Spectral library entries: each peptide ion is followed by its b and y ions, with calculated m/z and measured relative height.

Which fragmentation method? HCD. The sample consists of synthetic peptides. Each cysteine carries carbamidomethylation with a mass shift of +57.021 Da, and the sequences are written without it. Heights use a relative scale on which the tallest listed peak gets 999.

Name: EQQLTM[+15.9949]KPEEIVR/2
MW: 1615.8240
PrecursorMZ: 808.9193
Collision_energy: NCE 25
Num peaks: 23
175.1190 223 y1+
258.1085 119 b2+
274.1874 50 y2+
386.1670 262 b3+
387.2714 125 y3+
499.2511 106 b4+
516.3140 123 y4+
600.2988 106 b5+
616.3394 141 y10++
680.3687 467 y11++
742.4094 999 y6+
744.3979 221 y12++
747.3342 96 b6+
870.5043 315 y7+
875.4291 114 b7+
1017.5397 199 y8+
1101.5245 64 b9+
1118.5874 459 y9+
1230.5671 53 b10+
1231.6715 192 y10+
1343.6511 93 b11+
1359.7301 85 y11+
1442.7196 88 b12+

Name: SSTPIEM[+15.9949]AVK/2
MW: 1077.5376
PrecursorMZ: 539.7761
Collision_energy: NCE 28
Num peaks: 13
147.1128 56 y1+
175.0713 65 b2+
246.1812 14 y2+
276.1190 25 b3+
317.2183 14 y3+
353.6938 21 y6++
402.2202 925 y7++
452.7440 356 y8++
464.2537 41 y4+
593.2963 145 y5+
706.3804 154 y6+
803.4332 999 y7+
904.4808 86 y8+

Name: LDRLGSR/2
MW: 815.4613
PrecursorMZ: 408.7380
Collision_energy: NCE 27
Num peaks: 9
175.1190 262 y1+
229.1183 46 b2+
294.6824 999 y5++
319.1725 128 y3+
352.1959 44 y6++
385.2194 97 b3+
432.2565 344 y4+
555.3250 29 b5+
642.3569 119 b6+

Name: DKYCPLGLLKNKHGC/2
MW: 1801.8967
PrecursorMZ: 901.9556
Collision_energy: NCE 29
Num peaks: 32
179.0485 64 y1+
236.0699 83 y2+
244.1292 241 b2+
373.1289 937 y3+
407.1925 356 b3+
501.2238 157 y4+
513.7793 15 y9++
567.2231 539 b4+
615.2668 267 y5+
618.8477 268 y11++
664.2759 20 b5+
698.8630 470 y12++
715.8948 62 b12++
743.3617 329 y6+
777.3600 121 b6+
780.3947 491 y13++
784.4243 295 b13++
812.9351 322 b14++
834.3815 50 b7+
844.4422 454 y14++
856.4458 338 y7+
947.4655 119 b8+
969.5298 98 y8+
1026.5513 356 y9+
1060.5496 119 b9+
1139.6354 97 y10+
1188.6445 108 b10+
1236.6881 999 y11+
1302.6875 44 b11+
1396.7188 234 y12+
1430.7825 225 b12+
1559.7821 65 y13+

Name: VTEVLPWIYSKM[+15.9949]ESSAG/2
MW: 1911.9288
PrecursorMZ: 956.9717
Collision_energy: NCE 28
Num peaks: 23
147.0764 33 y2+
201.1234 196 b2+
234.1084 25 y3+
321.1405 16 y4+
330.1660 999 b3+
429.2344 688 b4+
542.3184 186 b5+
597.2184 28 y6+
639.3712 20 b6+
686.3161 139 y12++
725.3134 119 y7+
742.8582 42 y13++
812.3455 192 y8+
825.4505 54 b7+
938.5346 38 b8+
975.4088 297 y9+
1088.4928 138 y10+
1101.5979 8 b9+
1274.5721 66 y11+
1371.6249 723 y12+
1484.7090 76 y13+
1583.7775 12 y14+
1592.8029 9 b13+

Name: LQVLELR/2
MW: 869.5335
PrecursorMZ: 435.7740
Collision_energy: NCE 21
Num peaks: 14
175.1190 17 y1+
242.1499 610 b2+
265.6685 7 y4++
288.2030 75 y2+
315.2027 8 y5++
341.2183 108 b3+
379.2320 61 y6++
417.2456 76 y3+
454.3024 10 b4+
530.3297 300 y4+
583.3450 8 b5+
629.3981 999 y5+
696.4291 2 b6+
757.4567 72 y6+

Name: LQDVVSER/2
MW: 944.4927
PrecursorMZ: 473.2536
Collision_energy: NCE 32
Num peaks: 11
175.1190 101 y1+
242.1499 192 b2+
304.1616 26 y2+
357.1768 106 b3+
391.1936 155 y3+
416.7116 20 y7++
456.2453 18 b4+
490.2620 240 y4+
589.3304 256 y5+
704.3574 999 y6+
832.4159 130 y7+